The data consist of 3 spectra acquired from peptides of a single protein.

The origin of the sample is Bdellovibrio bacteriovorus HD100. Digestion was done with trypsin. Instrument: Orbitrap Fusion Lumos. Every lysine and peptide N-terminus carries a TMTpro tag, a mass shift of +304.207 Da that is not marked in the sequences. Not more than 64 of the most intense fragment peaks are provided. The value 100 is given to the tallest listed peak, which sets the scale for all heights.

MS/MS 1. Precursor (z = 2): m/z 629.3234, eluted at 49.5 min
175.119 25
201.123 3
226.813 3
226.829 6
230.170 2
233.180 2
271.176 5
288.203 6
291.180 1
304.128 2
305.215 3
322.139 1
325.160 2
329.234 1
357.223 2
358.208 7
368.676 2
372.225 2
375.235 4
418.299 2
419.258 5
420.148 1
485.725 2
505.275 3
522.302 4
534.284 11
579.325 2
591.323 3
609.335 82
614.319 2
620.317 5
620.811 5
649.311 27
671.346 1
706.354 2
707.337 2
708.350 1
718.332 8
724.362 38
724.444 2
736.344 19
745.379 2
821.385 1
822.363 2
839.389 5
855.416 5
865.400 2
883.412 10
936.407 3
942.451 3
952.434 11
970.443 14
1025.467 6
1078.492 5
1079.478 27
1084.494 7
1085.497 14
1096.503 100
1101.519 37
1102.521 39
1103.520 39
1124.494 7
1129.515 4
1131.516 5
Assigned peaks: [(175.119, "y1 +R"), (288.203, "y2 +I"), (375.235, "y3 +S"), (522.302, "y4 +F"), (609.335, "y5 +S"), (724.362, "y6 +D"), (839.389, "y7 +D"), (419.258, "b1 +N"), (534.284, "b2 +D"), (649.311, "b3 +D"), (736.344, "b4 +S"), (883.412, "b5 +F"), (970.443, "b6 +S"), (271.176, "y2-NH3"), (357.223, "y3-H2O"), (358.208, "y3-NH3"), (505.275, "y4-NH3"), (591.323, "y5-H2O"), (706.354, "y6-H2O"), (707.337, "y6-NH3"), (821.385, "y7-H2O"), (822.363, "y7-NH3"), (718.332, "b4-H2O"), (865.400, "b5-H2O"), (952.434, "b6-H2O"), (708.350, "a4"), (855.416, "a5"), (942.451, "a6"), (620.317, "precursor-H2O²⁺"), (620.811, "precursor-NH3²⁺"), (201.123, "SI internal"), (304.128, "SFS-H2O internal"), (322.139, "SFS internal"), (305.215, "cleaved tag")]
Proposed peptide: NDDSFSIR
Assignment confidence: 0.95
Other contenders: none in contention

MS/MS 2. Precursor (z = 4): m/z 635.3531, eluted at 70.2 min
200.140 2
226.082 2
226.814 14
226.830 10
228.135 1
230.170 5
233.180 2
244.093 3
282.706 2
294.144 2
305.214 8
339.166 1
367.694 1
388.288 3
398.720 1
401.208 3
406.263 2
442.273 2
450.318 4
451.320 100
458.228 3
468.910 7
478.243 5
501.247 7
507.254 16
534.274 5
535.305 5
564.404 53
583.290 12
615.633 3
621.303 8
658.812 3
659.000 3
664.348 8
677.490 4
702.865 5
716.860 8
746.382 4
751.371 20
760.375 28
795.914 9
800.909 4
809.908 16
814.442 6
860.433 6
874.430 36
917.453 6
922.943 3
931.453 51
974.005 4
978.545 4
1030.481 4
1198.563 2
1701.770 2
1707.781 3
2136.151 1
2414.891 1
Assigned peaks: [(451.320, "y1 +K"), (564.404, "y2 +L"), (282.706, "y2²⁺"), (677.490, "y3 +L"), (406.263, "b1 +T"), (535.305, "b2 +E"), (664.348, "b3 +E"), (401.208, "b4²⁺ +H"), (458.228, "b5²⁺ +N"), (1030.481, "b6 +D"), (716.860, "b9²⁺ +RFV"), (478.243, "b9³⁺"), (760.375, "b10²⁺ +S"), (507.254, "b10³⁺"), (809.908, "b11²⁺ +V"), (874.430, "b12²⁺ +E"), (583.290, "b12³⁺"), (931.453, "b13²⁺ +N"), (621.303, "b13³⁺"), (659.000, "b14³⁺ +L"), (658.812, "b8-NH3²⁺"), (751.371, "b10-H2O²⁺"), (800.909, "b11-H2O²⁺"), (922.943, "b13-NH3²⁺"), (200.140, "NL-CO internal"), (226.082, "EN-H2O internal"), (228.135, "NL internal"), (244.093, "EN internal"), (305.214, "cleaved tag")]
Proposed peptide: TEEHNDRFVSVENLLK
Assignment confidence: 0.99
Other contenders: none in contention

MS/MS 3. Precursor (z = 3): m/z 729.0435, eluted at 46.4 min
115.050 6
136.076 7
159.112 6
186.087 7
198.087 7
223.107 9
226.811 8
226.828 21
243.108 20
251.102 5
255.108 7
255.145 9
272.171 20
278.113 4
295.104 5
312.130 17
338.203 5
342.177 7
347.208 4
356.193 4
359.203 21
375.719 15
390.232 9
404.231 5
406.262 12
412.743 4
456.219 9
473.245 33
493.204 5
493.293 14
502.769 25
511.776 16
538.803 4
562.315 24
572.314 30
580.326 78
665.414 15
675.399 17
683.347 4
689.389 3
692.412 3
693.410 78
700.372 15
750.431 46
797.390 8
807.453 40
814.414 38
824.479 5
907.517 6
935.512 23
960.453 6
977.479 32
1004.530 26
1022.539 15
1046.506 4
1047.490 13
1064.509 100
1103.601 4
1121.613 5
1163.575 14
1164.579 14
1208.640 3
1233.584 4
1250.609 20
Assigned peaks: [(272.171, "y2 +PR"), (359.203, "y3 +S"), (473.245, "y4 +N"), (572.314, "y5 +V"), (700.372, "y6 +Q"), (814.414, "y7 +N"), (977.479, "y8 +Y"), (1064.509, "y9 +S"), (1163.575, "y10 +V"), (1250.609, "y11 +S"), (406.262, "b1 +T"), (493.293, "b2 +S"), (580.326, "b3 +S"), (693.410, "b4 +I"), (750.431, "b5 +G"), (807.453, "b6 +G"), (935.512, "b7 +Q"), (1022.539, "b8 +S"), (1121.613, "b9 +V"), (1208.640, "b10 +S"), (255.145, "y2-NH3"), (342.177, "y3-NH3"), (456.219, "y4-NH3"), (683.347, "y6-NH3"), (797.390, "y7-NH3"), (960.453, "y8-NH3"), (1046.506, "y9-H2O"), (1047.490, "y9-NH3"), (1233.584, "y11-NH3"), (562.315, "b3-H2O"), (675.399, "b4-H2O"), (1004.530, "b8-H2O"), (1103.601, "b9-H2O"), (665.414, "a4"), (907.517, "a7"), (115.050, "GG internal"), (186.087, "GQ internal"), (223.107, "SY-CO internal"), (243.108, "NQ internal"), (251.102, "SY internal"), (278.113, "YN internal"), (356.193, "IGGQ internal"), (493.204, "SYNQ internal"), (136.076, "immonium Y"), (1164.579, "y10 13C")]
Proposed peptide: TSSIGGQSVSYNQVNSPR
Assignment confidence: 0.99
Other contenders: none in contention

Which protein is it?
TonB-dependent receptor (Bd1572, Q6MMQ4).

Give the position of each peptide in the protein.
NDDSFSIR (85-92), TEEHNDRFVSVENLLK (326-341), TSSIGGQSVSYNQVNSPR (682-699).

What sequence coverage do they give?
42 of the 709 residues, or 6%.